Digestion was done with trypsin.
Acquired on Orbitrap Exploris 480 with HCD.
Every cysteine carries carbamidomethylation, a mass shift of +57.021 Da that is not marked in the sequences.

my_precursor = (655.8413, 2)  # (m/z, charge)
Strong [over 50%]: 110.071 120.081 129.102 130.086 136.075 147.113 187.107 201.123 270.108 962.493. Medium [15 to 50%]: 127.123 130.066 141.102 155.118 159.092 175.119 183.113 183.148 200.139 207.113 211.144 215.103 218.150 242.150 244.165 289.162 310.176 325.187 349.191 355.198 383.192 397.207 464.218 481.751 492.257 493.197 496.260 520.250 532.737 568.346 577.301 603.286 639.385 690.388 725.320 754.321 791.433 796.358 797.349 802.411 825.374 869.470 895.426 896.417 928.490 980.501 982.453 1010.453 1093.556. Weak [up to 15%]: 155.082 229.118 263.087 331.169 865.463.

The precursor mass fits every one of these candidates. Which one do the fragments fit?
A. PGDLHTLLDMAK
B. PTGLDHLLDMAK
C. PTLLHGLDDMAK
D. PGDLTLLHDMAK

A.

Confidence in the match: almost certain
Peak labels:
mz,ion
110.07,immonium H
129.10,y1-H2O
130.09,y1-NH3
147.11,y1
155.08,b2
200.14,y2-H2O
201.12,y2-NH3
218.15,y2
270.11,b3
349.19,y3
355.20,a4
383.19,b4
464.22,y4
481.75,b9++
492.26,a5
520.25,b5
577.30,y5
603.29,b6-H2O
690.39,y6
791.43,y7
928.49,y8
962.49,b9